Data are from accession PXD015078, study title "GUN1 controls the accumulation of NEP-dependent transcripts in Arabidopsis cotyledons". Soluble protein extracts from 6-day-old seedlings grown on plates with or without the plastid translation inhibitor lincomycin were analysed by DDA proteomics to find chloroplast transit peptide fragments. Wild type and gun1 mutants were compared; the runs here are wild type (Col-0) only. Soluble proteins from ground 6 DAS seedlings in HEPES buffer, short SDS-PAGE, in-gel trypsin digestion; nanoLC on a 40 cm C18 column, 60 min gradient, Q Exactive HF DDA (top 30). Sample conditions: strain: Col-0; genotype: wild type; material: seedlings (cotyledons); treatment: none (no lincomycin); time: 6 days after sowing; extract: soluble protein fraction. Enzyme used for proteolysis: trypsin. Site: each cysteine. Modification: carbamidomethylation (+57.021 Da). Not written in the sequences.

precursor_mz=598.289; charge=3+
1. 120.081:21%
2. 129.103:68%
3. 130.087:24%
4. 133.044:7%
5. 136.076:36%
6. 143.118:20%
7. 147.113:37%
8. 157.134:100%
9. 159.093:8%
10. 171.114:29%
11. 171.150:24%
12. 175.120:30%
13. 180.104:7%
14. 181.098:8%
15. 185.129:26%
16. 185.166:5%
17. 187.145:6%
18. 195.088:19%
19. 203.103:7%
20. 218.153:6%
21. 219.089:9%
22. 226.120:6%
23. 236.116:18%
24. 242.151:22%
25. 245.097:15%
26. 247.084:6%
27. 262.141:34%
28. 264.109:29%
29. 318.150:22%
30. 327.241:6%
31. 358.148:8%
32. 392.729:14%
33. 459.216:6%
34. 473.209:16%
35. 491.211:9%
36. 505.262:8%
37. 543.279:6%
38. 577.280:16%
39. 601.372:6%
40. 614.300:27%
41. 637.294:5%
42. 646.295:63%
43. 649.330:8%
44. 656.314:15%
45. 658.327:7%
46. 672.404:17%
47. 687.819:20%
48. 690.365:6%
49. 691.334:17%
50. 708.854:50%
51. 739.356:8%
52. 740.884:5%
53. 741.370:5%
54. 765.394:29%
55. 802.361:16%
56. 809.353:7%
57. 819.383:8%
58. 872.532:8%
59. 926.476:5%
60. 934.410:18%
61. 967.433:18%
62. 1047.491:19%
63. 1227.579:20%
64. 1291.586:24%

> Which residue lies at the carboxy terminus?
Lysine (K).

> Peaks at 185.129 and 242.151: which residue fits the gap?
Spacing 57.022 -> glycine (G), residue mass 57.021.

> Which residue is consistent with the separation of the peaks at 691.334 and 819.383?
Gap: 128.049 | Match: glutamine (Q) | Residue mass: 128.059

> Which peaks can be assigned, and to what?
147.113 y1
262.141 y2
505.262 y4
691.334 y6
819.383 y7
934.410 y8
1047.491 y9
1291.586 y11
646.295 y11(2+)
185.129 b2
242.151 b3
708.854 b13(2+)
129.103 y1-H2O
130.087 y1-NH3
802.361 y7-NH3
1227.579 y11-CH4SO
614.300 y11-CH4SO(2+)
637.294 y11-H2O(2+)
157.134 a2
143.118 int(IG-CO)
171.114 int(IG)
245.097 int(M[+15.9949]P)
318.150 int(GLM[+15.9949])
473.209 int(PM[+15.9949]ID)

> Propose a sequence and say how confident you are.
AIGLM[+15.9949]PM[+15.9949]IDQGEKDDK
Confidence in the match: 99%
Competing matches: -

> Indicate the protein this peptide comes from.
Soluble inorganic pyrophosphatase 5 (PPA5, O82597), residues 126 to 141 (shared; other genes: 7).

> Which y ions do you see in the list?
y1, y2, y4, y6, y7, y8, y9 and y11.

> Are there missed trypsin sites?
Cleavage did not occur after K13; the total is 1.

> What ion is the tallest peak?
m/z 157.134: a2, the first 2 residues (AI), charge 1+, minus CO.